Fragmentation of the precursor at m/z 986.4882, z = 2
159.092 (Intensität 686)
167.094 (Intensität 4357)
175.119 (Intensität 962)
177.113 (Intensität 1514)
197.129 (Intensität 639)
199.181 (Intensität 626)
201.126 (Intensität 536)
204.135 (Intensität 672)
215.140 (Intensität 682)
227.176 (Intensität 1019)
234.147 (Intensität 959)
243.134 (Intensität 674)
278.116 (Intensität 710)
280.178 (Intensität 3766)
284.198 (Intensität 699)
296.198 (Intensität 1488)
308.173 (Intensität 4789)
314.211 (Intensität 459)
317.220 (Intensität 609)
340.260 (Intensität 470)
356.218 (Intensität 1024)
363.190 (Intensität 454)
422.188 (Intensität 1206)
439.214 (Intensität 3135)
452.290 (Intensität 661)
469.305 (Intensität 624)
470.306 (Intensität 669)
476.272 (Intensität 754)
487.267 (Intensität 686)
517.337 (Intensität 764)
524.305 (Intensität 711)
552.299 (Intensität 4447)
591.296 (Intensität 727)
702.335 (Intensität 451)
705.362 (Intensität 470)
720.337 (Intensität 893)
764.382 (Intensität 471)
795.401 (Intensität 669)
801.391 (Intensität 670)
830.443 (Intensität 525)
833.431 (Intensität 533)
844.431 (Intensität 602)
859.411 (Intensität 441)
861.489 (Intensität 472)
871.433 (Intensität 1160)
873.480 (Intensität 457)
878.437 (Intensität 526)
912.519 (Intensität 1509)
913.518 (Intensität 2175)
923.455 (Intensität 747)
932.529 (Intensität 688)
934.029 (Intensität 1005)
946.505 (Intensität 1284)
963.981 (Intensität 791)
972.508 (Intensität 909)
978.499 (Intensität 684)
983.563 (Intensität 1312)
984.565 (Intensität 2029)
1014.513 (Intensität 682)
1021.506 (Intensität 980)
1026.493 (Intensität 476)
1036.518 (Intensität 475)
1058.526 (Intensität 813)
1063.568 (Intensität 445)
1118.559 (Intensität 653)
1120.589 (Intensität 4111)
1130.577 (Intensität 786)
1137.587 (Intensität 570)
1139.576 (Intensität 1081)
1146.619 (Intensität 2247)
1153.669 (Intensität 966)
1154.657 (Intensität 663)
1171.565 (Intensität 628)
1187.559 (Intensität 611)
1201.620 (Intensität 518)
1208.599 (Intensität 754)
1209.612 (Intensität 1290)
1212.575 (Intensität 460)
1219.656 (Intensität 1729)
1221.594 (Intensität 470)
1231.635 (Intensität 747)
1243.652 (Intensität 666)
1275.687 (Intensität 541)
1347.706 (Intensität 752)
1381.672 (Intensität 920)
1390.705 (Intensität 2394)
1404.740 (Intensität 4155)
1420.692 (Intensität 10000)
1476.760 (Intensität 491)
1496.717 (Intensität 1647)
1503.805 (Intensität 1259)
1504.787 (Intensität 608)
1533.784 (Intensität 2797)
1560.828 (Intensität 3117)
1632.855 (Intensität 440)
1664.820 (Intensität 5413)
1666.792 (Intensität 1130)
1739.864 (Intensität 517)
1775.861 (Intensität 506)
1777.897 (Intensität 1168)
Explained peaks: 167.094 = a1, 199.181 = internal LL-28, 215.140 = internal LE-28, 227.176 = internal LL, 234.147 = y2, 243.134 = internal LE, 280.178 = a2, 308.173 = b2, 356.218 = internal LLE, 363.190 = y3, 439.214 = b3, 476.272 = y4, 524.305 = a4, 552.299 = b4, 591.296 = y5, 702.335 = y6-18, 720.337 = y6, 764.382 = b6, 833.431 = y7, 946.505 = y8, 1026.493 = b8, 1139.576 = b9, 1208.599 = y10, 1381.672 = b11, 1420.692 = y12, 1496.717 = b12, 1533.784 = y13, 1664.820 = y14, 1777.897 = y15
First choice: (+57.02)-HLMLPDFDLLEDIESK - moderate, 65%; or H(+57.02)LMLPDFDLLEDIESK - very weak, 25%
These differ only in where the modification sits.
From protein: X-ray repair cross-complementing protein 5 (XRCC5, P13010)
Protein positions: 82-97

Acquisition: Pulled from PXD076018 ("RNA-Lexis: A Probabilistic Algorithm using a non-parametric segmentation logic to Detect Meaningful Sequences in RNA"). The sample was taken from Homo sapiens. Digestion: trypsin. The mass spectrometer used for acquisition was Orbitrap Exploris 480. Multiply charged fragments may be listed at their singly charged m/z, since the data were charge-deconvoluted.